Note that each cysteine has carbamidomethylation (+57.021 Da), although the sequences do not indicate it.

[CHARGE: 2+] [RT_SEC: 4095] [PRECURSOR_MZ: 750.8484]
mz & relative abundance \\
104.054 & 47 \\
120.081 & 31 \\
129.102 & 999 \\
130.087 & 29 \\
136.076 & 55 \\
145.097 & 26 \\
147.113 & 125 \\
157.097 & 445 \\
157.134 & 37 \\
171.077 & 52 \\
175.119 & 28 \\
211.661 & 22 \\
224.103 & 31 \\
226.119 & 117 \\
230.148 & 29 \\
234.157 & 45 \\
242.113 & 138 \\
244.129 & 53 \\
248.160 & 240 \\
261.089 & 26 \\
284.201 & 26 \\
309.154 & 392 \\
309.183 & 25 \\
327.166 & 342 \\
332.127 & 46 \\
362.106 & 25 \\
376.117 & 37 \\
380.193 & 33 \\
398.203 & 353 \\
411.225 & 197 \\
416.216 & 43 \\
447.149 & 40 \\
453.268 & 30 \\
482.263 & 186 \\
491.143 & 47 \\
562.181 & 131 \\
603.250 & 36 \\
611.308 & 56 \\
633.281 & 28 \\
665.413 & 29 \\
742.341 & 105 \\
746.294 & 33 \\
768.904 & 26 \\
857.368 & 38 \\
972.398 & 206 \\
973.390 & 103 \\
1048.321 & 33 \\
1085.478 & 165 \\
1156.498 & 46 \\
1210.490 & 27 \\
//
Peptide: [Carbamyl]-ISTAIDDMEAYTK
Assignment confidence: 99%
Alternative assignments: -
Modified residues: carbamylation on the N-terminus | Share of listed intensity explained: 74% | Bonds covered: 12 of 12 | Species: Homo sapiens | Order taken from the database: none
Ion assignments:
y1 147.113
y2 248.160
y3 411.225
y4 482.263
y5 611.308
y6 742.341
y7 857.368
y8 972.398
y9 1085.478
y10 1156.498
b1 157.097
b2 244.129
b4 416.216
y1-NH3 130.087
y2-H2O 230.148
b2-H2O 226.119
b3-H2O 327.166
b4-H2O 398.203
a1 129.102
ME internal 261.089
MEA internal 332.127
DME internal 376.117
DDME internal 491.143
immonium M 104.054
immonium Y 136.076

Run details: Biological source: Homo sapiens. Conditions of this sample: material: lung tissue; clinical group: lung squamous cell carcinoma tumor; method: label-free LC-MS/MS, Q Exactive, basic reversed-phase fractionation; fraction: bRPLC fraction 12. Proteins were subjected to digestion with trypsin. Fragmentation by HCD.